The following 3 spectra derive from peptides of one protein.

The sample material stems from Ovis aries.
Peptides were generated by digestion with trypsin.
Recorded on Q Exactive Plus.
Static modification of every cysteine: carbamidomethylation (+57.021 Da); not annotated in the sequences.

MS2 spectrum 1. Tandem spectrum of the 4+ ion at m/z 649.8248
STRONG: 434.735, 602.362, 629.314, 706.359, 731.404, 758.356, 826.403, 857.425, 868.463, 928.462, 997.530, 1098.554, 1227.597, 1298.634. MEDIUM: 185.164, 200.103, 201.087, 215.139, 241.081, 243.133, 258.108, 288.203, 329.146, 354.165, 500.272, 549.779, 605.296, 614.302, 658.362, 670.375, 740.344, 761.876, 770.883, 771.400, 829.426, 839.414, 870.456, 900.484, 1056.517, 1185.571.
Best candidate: KEELEEVAQELAETEHENTVLR [0.99]
Peak annotations:
  758.356 b6
  868.463 y7
  857.425 b7
  731.404 y6
  1098.554 y9
  602.362 y5
  706.359 y12++
  1298.634 prec++
  1227.597 y10
  434.735 y7++
  928.462 b8
  826.403 y14-NH3++
  629.314 b5
  549.779 y9++
  770.883 y13++
  200.103 int. AQ
  614.302 y10++
  605.296 y10-H2O++
  201.087 int. AE
  215.139 int. EL-CO
  258.108 int. QE
  500.272 b4
  1056.517 b9
  829.426 a7
  1185.571 b10
  761.876 y13-H2O++
  243.133 int. EL
  740.344 b6-H2O
  839.414 b7-H2O
  329.146 int. AQE
  288.203 y2

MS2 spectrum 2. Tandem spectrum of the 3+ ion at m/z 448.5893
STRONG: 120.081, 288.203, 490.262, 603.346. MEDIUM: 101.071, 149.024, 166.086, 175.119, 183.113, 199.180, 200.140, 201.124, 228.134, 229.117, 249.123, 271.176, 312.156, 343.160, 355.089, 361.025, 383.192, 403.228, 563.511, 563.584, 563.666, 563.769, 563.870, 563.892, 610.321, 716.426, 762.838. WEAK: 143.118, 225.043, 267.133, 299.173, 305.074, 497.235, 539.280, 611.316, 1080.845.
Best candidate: NIDLTAIISDLR [0.99]
Peak annotations:
  288.203 y2
  490.262 y4
  603.346 y5
  200.140 a2
  201.124 int. IS
  175.119 y1
  343.160 b3
  228.134 b2
  271.176 y2-NH3
  403.228 y3
  716.426 y6
  610.321 b6-H2O
  229.117 int. ID
  183.113 int. IS-H2O
  539.280 b5-H2O

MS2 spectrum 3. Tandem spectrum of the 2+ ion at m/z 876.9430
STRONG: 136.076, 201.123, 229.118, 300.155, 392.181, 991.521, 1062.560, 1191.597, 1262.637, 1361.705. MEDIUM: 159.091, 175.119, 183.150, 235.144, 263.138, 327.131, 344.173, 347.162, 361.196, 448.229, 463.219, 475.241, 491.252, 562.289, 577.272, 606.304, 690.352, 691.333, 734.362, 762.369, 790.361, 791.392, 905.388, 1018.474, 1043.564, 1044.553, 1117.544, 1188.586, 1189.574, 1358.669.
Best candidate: DLYVAEALSTLESWR [0.99]
Peak annotations:
  136.076 immonium Y
  1262.637 y11
  201.123 a2
  229.118 b2
  392.181 b3
  991.521 y8
  1191.597 y10
  1062.560 y9
  300.155 int. VAE
  1361.705 y12
  448.229 y3
  175.119 y1
  577.272 y4
  690.352 y5
  491.252 b4
  361.196 y2
  691.333 b6
  235.144 int. YV-CO
  263.138 int. YV
  463.219 int. YVAE
  1044.553 y9-H2O
  159.091 immonium W
  344.173 y2-NH3
  562.289 b5
  762.369 b7

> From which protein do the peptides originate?
Outer dense fiber of sperm tails 2 (ODF2, A0AC11E7G9).

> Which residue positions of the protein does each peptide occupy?
KEELEEVAQELAETEHENTVLR (242-263), DLYVAEALSTLESWR (514-528), NIDLTAIISDLR (707-718).

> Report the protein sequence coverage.
Sequence coverage: 49/912 residues, 5%.